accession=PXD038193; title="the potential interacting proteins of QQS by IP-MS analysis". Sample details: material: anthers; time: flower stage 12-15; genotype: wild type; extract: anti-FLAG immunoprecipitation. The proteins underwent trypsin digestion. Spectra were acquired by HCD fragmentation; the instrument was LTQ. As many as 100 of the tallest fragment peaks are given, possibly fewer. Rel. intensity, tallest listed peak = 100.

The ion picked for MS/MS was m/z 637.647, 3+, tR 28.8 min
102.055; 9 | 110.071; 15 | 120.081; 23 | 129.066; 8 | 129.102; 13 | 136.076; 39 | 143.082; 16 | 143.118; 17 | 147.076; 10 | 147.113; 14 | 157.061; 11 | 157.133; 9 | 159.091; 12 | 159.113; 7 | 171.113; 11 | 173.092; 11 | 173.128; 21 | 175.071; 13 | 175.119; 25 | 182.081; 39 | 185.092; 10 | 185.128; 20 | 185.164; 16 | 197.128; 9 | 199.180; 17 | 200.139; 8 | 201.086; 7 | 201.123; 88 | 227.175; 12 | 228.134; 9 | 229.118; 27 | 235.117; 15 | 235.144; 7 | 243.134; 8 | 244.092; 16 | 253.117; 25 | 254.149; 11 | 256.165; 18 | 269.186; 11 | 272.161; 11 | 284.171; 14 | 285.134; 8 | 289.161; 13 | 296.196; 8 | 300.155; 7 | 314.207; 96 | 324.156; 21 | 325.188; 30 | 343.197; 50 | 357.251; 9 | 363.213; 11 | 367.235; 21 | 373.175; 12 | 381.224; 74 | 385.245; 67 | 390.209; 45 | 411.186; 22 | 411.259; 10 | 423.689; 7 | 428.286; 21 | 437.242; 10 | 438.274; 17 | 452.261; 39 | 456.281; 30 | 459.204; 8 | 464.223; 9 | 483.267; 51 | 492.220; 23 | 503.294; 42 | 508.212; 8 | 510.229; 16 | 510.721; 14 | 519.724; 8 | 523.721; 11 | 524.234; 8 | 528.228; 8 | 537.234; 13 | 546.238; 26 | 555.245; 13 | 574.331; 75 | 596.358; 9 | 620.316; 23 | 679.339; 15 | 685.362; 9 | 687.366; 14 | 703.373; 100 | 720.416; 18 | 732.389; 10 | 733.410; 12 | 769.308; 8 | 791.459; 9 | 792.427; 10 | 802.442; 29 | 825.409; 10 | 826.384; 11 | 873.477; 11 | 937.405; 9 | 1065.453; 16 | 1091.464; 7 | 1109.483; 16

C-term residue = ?
Arginine [R].

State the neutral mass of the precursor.
Taking the proton mass 1.00728 off the m/z and then multiplying by 3 gives 1909.919 Da.

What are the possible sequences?
1. SSSPADHSPATAVEAITNR [99%]

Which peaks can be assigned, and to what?
m/z 102.055: imm E
m/z 110.071: imm H
m/z 147.076: a2
m/z 157.061: b2-H2O
m/z 175.071: b2
m/z 175.119: y1
m/z 244.092: b3-H2O
m/z 254.149: internal TAV-H2O
m/z 272.161: internal TAV
m/z 289.161: y2
m/z 300.155: internal AVE
m/z 343.197: internal ATAV
m/z 390.209: y3
m/z 437.242: y8²⁺
m/z 503.294: y4
m/z 508.212: internal PADHS
m/z 510.721: b11-H2O²⁺
m/z 519.724: b11²⁺
m/z 546.238: b12-H2O²⁺
m/z 555.245: b12²⁺
m/z 574.331: y5
m/z 685.362: y6-H2O
m/z 703.373: y6
m/z 769.308: b8
m/z 802.442: y7
m/z 825.409: y16²⁺
m/z 873.477: y8
m/z 937.405: b10
m/z 1091.464: b12-H2O
m/z 1109.483: b12

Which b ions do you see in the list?
b2, b8, b10, b11 and b12.